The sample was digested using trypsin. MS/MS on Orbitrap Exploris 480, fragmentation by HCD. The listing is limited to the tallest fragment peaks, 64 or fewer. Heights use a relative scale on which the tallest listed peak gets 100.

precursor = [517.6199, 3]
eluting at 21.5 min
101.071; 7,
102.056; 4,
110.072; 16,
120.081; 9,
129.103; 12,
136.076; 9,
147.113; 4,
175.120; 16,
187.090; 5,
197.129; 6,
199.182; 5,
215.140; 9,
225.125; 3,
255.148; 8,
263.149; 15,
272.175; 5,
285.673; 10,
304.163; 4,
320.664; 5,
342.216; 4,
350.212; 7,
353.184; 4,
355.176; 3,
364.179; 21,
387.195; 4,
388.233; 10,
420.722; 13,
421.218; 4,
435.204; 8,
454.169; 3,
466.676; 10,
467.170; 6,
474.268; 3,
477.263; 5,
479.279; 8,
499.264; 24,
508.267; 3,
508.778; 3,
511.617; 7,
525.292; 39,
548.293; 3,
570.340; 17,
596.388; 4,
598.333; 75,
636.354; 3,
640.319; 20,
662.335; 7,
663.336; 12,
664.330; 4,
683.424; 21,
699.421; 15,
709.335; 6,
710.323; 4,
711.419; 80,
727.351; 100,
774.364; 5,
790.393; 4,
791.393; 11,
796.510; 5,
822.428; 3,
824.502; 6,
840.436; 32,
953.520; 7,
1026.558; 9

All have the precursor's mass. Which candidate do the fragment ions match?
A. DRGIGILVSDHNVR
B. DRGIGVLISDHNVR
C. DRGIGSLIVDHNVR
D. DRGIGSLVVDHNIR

The answer is B, DRGIGVLISDHNVR. Matches (b and y ions) = 11 for A, 17 for B, 8 for C and 2 for D.

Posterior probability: 0.99
Fragment ions: 110.07 imm H, 175.12 y1+, 263.15 y4++, 320.66 y5++, 355.18 y6-H2O++, 364.18 y6++, 388.23 y3+, 420.72 y7++, 454.17 SDHN internal, 477.26 y8++, 479.28 y13+++, 499.26 b5+, 508.27 y4-NH3+, 511.62 parent-H2O+++, 525.29 y4+, 570.34 a6+, 598.33 b6+, 640.32 y5+, 683.42 a7+, 709.34 y6-H2O+, 710.32 y6-NH3+, 711.42 b7+, 727.35 y6+, 796.51 a8+, 822.43 y7-H2O+, 824.50 b8+, 840.44 y7+, 953.52 y8+, 1026.56 b10+